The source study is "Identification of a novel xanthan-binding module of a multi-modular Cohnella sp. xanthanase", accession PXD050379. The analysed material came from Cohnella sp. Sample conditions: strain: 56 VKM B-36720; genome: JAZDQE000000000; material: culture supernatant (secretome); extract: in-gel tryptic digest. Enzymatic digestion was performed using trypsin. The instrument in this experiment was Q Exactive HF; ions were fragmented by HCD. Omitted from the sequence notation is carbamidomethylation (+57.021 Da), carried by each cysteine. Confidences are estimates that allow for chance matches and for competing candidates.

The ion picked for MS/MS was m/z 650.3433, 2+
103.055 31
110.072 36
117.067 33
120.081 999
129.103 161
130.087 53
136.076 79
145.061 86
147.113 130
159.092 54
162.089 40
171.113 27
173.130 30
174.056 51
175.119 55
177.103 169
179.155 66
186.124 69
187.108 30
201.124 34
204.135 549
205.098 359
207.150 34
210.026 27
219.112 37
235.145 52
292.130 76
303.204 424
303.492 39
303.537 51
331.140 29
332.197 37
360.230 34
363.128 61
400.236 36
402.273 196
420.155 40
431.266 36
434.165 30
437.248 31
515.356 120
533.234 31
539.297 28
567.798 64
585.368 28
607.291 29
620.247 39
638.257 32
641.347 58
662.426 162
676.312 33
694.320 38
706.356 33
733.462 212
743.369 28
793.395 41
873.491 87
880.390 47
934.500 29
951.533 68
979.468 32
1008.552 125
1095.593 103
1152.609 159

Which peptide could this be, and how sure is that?
FGSGW(+31.99)AFLVVGK - 0.90

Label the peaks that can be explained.
immonium F at 120.081, y2 at 204.135, y3 at 303.204, b2 at 205.098, y7 at 733.462, y4 at 402.273, a2 at 177.103, y6 at 662.426, y1-H2O at 129.103, y11 at 1152.609, y1 at 147.113, y9 at 1008.552, y5 at 515.356, y10 at 1095.593, int GS at 145.061, b3 at 292.130, y2-H2O at 186.124, y8 at 951.533, y11-H2O²⁺ at 567.798, int SGW(+31.99) at 363.128, immonium W at 159.092, y1-NH3 at 130.087, int GSGW(+31.99) at 420.155, b6-H2O at 620.247, int AFL at 332.197, int AF at 219.112, int AFLV at 431.266, int FLV at 360.230, int GS-CO at 117.067, b6 at 638.257, b9-H2O at 979.468, y2-NH3 at 187.108, int SGW(+31.99)A at 434.165, y8-NH3 at 934.500, b4-H2O at 331.140, y10-H2O²⁺ at 539.297

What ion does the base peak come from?
The peak at m/z 120.081 is immonium F: the immonium ion of phenylalanine.